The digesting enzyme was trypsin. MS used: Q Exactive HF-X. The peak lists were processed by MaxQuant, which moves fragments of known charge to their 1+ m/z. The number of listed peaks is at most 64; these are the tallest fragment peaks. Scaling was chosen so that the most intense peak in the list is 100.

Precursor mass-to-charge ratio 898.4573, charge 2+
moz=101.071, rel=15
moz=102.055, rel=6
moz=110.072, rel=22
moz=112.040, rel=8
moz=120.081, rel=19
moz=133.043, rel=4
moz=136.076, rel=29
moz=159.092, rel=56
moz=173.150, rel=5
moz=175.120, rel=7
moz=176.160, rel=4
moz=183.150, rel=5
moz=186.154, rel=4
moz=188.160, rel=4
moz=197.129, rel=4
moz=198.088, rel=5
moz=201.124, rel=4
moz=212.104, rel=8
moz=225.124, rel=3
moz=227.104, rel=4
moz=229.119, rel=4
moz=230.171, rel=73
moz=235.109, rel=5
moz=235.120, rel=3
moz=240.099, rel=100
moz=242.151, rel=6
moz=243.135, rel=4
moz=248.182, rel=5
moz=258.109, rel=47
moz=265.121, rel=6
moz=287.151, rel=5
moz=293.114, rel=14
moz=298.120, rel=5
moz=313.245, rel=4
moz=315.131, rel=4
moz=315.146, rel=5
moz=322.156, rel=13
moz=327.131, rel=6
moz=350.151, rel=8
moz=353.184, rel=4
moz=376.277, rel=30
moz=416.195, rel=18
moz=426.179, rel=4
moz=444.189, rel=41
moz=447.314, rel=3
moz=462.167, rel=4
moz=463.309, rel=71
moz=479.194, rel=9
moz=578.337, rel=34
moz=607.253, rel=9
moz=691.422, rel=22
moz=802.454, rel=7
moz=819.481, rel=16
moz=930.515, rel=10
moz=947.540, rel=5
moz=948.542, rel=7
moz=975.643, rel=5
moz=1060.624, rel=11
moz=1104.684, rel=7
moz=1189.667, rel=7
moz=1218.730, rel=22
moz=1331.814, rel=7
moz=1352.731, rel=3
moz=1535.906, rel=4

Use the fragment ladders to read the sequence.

Neutral precursor mass: 1794.900 Da, from m/z 898.4573 at charge 2+.

Starting from water plus a proton (19.018), the y series reads from the C-terminus:
y1 376.277: +357.259 = K(+229.16)
y2 463.309: +87.032 = S
y3 578.337: +115.028 = D
y4 691.422: +113.085 = L/I
y5 819.481: +128.059 = Q
y6 947.540: +128.059 = Q
y7 1060.624: +113.084 = L/I
y8 1189.667: +129.043 = E
y9 1352.731: +163.064 = Y
End of the y ladder to MH+: 443.18 = an unresolved gap

Starting from a proton (1.007), the b series reads from the N-terminus:
b2 258.109: +257.102 = a gap that could be A + W, or C(+57.02) + P, or E + Q
b3 444.189: +186.080 = W
b4 607.253: +163.064 = Y

Putting the steps together: {257.102}WYELQQLDSK[+229.1629]. This is not a full sequence. I and L are not distinguished.

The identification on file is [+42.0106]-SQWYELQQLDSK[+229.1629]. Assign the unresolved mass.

[+42.0106]-SQ accounts for the 257.102 gap (calc. 257.101).
Total: 1794.899 Da calculated, 1794.900 Da from the precursor.

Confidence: 99%
Assignments: 376.277 [y1 +K[+229.1629]], 463.309 [y2 +S], 578.337 [y3 +D], 691.422 [y4 +L], 819.481 [y5 +Q], 947.540 [y6 +Q], 1060.624 [y7 +L], 1189.667 [y8 +E], 1352.731 [y9 +Y], 258.109 [b2 +[+42.0106]-SQ], 444.189 [b3 +W], 607.253 [b4 +Y], 802.454 [y5-NH3], 930.515 [y6-NH3], 240.099 [b2-H2O], 426.179 [b3-H2O], 102.055 [a1], 416.195 [a3], 201.124 [int LD-CO], 225.124 [int EL-H2O], 229.119 [int LD], 242.151 [int LQ], 243.135 [int EL], 265.121 [int YE-CO], 287.151 [int QW-CO], 293.114 [int YE], 315.146 [int QW], 322.156 [int WY-CO], 350.151 [int WY], 479.194 [int WYE], 101.071 [imm Q], 136.076 [imm Y], 159.092 [imm W], 230.171 [intact tag]